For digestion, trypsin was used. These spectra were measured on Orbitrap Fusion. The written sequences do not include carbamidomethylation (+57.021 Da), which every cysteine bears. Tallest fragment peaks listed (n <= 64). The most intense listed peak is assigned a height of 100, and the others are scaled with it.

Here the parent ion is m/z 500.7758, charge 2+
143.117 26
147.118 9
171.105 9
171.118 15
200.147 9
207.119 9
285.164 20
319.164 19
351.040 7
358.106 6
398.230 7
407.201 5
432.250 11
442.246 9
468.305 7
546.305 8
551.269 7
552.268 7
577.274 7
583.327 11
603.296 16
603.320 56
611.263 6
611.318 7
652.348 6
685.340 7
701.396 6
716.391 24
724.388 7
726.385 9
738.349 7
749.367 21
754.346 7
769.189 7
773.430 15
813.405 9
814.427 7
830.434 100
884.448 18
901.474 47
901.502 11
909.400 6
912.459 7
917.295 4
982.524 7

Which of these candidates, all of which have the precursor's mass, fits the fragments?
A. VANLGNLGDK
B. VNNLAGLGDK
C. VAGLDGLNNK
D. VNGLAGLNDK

Choice A, VANLGNLGDK. b and y ions that find a matching peak: 6 for A, 3 for B, 3 for C and 1 for D.

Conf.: 0.99
Fragment ions: a2 (143.117); y3 (319.164); y8-NH3++ (407.201); y4 (432.250); b6-NH3 (552.268); y6 (603.320); y7 (716.391); y8-NH3 (813.405); y8 (830.434); y9-NH3 (884.448); y9 (901.474)